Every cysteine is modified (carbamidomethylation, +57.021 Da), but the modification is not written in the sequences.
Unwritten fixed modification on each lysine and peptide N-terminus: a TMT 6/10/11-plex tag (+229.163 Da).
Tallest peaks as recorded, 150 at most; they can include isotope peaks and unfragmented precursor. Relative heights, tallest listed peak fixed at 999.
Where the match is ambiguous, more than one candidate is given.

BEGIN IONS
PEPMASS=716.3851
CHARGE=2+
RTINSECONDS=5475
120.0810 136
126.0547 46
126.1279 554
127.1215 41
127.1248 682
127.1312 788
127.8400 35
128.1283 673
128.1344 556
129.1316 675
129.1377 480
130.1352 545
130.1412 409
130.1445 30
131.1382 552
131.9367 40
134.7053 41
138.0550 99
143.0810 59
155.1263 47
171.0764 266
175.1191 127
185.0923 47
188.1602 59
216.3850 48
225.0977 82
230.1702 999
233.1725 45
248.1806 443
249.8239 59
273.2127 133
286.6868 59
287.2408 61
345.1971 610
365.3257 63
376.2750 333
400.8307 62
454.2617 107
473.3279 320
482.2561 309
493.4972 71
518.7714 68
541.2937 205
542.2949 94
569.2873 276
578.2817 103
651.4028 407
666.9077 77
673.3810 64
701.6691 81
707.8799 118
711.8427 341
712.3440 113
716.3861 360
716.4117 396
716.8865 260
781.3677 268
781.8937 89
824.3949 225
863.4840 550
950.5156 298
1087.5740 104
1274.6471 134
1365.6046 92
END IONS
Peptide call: DHSPDQFK
Probability: 0.95
Mods: only the fixed ones
Formula: C58[13C]8H100N14[15N]2O19
Calculated monoisotopic mass: 1430.7560 Da
Error: -0.2 ppm
Cleavages seen: 5 of 7
Protein: Enoyl-[acyl-carrier-protein] reductase, mitochondrial (MECR, Q9BV79)
Protein positions: 318-325
Precursor neutral mass: 1430.756 Da
Order taken from the database: P4-D5, Q6-F7
Peak labels: 120.08 [imm F], 126.13 [reporter ion], 127.12 [reporter ion], 127.12 [reporter ion], 127.13 [reporter ion], 128.13 [reporter ion], 128.13 [reporter ion], 129.13 [reporter ion], 129.14 [reporter ion], 130.14 [reporter ion], 130.14 [reporter ion], 130.14 [reporter ion], 131.14 [reporter ion], 185.09 [internal SP], 225.10 [internal HS], 230.17 [tag ion], 345.20 [b1], 376.28 [y1], 454.26 [a2], 482.26 [b2], 541.29 [a3], 542.29 [a3 isotope], 569.29 [b3], 651.40 [y3], 716.39 [prec(2+)], 716.89 [prec(2+) isotope], 781.37 [b5], 863.48 [y5], 950.52 [y6], 1087.57 [y7]

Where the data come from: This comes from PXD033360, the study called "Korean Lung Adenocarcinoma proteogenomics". Species: Homo sapiens. The sample: material: lung tissue; clinical group: never-smoker lung adenocarcinoma without EGFR or ALK alteration; extract: tryptic peptides, high-pH reversed-phase fraction, global proteome; fraction: 1. The enzyme used for digestion was trypsin. Instrument and fragmentation method: Q Exactive, HCD.